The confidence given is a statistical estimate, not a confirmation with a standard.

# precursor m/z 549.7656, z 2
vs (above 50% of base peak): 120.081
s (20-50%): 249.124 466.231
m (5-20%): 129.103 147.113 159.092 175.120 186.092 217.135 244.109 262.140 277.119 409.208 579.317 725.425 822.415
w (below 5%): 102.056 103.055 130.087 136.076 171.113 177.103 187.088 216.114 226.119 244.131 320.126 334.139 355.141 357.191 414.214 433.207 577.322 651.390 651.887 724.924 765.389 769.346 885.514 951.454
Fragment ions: {"147.113": "y1+", "262.140": "y2+", "409.208": "y3+", "466.231": "y4+", "579.317": "y5+", "765.389": "y6+", "822.415": "y7+", "951.454": "y8+", "277.119": "b2+", "334.139": "b3+", "129.103": "y1-H2O+", "130.087": "y1-NH3+", "244.131": "y2-H2O+", "249.124": "a2+", "171.113": "int(LG)", "216.114": "int(GW-CO)", "244.109": "int(GW)", "320.126": "int(GFD)", "357.191": "int(GWL)", "414.214": "int(GWLG)", "433.207": "int(LGFD)", "102.056": "imm E", "120.081": "imm F", "159.092": "imm W"}
Rank 1: FEGWLGFDK
Confidence: 99%
Modifications: none; Explained intensity: 81%; Backbone bonds with an ion: 8 of 8; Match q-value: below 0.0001; Source protein: alcohol dehydrogenase (NADP(+)) (NCU08402, Q7SC51); Taxon: Neurospora crassa; Residues the ladder does not order: none

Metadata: Organism(s): Neurospora crassa. The proteins were cleaved with trypsin. These spectra were measured on Q Exactive.